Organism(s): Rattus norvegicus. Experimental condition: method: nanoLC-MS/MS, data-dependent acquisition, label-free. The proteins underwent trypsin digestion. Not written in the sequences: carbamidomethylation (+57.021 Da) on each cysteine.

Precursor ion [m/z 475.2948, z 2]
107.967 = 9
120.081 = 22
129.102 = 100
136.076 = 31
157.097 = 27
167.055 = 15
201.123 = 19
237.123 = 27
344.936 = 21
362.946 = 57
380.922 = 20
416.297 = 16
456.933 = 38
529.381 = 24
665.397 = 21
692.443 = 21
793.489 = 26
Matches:
1. GVTYLLRK [0.99]
Chemical formula: C44H76N12O11 | Calculated mass: 948.5757 Da | Error: -0.6 ppm | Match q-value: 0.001 | Source protein: Alpha-1B-glycoprotein (A1bg, Q9EPH1) | Position in protein: 159-166 | Neutral mass: 948.575 Da | Order not shown by the fragments: G1-V2, L6-K8
Annotated peaks:
107.967 = 9 unknown
120.081 = 22 unknown
129.102 = 100 a2
136.076 = 31 Imm-Y
157.097 = 27 b2
167.055 = 15 unknown
201.123 = 19 int. VT
237.123 = 27 unknown
344.936 = 21 unknown
362.946 = 57 unknown
380.922 = 20 unknown
416.297 = 16 y3
456.933 = 38 unknown
529.381 = 24 y4
665.397 = 21 unknown
692.443 = 21 y5
793.489 = 26 y6